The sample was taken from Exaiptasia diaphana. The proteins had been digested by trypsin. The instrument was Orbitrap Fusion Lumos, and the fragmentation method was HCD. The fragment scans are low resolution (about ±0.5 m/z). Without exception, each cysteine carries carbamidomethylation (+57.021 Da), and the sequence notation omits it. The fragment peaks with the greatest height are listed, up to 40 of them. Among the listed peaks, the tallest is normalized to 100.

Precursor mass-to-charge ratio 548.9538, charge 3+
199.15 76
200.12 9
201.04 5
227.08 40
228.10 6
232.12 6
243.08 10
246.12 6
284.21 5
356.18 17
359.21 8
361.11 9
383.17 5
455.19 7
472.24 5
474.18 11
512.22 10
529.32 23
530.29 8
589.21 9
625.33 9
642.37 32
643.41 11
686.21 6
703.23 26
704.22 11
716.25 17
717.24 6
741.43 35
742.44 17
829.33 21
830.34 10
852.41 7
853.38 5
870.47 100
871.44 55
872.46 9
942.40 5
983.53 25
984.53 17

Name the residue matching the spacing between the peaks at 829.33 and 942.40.
Difference 113.07, in line with leucine or isoleucine (L/I) (residue mass 113.08).

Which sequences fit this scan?
KTELEDLLNDLEGR, probability 0.99

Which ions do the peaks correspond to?
232.12 = y2, 359.21 = b3, 361.11 = y3, 455.19 = b4-NH3, 472.24 = b4, 474.18 = y4, 589.21 = y5, 686.21 = y6-NH3, 703.23 = y6, 704.22 = y6 13C, 716.25 = b6, 717.24 = b6 13C, 829.33 = b7, 830.34 = b7 13C, 942.40 = b8

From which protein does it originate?
Uncharacterized protein (A0A913XA20), residues 913 to 926.